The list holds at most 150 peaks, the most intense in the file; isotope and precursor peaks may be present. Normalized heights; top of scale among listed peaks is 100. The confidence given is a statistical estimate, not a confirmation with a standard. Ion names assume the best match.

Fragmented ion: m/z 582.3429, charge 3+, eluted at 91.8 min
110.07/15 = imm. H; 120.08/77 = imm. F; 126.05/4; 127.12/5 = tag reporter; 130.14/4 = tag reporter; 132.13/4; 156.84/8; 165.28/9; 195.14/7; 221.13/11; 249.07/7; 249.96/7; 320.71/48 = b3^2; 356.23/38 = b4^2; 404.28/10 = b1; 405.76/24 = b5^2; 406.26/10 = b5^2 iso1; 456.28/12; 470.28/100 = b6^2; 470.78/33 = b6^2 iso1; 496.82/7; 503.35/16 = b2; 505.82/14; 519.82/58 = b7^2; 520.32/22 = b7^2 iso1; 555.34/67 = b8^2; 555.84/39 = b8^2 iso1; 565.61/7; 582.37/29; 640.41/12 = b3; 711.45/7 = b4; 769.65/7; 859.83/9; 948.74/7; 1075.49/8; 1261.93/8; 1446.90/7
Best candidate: (tmtpro)-VVHAVEVALATFNA (fairly high)
Mods: a TMTpro tag on the N-terminus
Monoisotopic mass: 1743.9844 Da
Mass error: +12.9 ppm
Share of listed intensity explained: 77%
Protein: Alpha-2-HS-glycoprotein (AHSG, P12763)
Position in protein: 160-173
Neutral mass: 1744.007 Da
Stretches of unproven order: L9-A14

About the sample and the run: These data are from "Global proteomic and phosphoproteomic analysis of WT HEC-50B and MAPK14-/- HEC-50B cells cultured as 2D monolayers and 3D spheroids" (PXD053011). The biological source of the sample is Homo sapiens. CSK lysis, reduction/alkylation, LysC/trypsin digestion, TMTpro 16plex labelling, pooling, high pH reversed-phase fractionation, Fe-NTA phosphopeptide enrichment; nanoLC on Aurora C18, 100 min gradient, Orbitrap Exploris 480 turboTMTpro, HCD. Experimental condition: strain: HEC-50B; material: cells; time: 12 days culture; extract: phosphopeptides (Fe-NTA enrichment); mixed conditions: wild type and MAPK14 knockout, 2D monolayer and 3D spheroid; fraction: 3. Enzymatic digestion was performed using trypsin. MS instrument: Orbitrap Exploris 480 | fragmentation: HCD.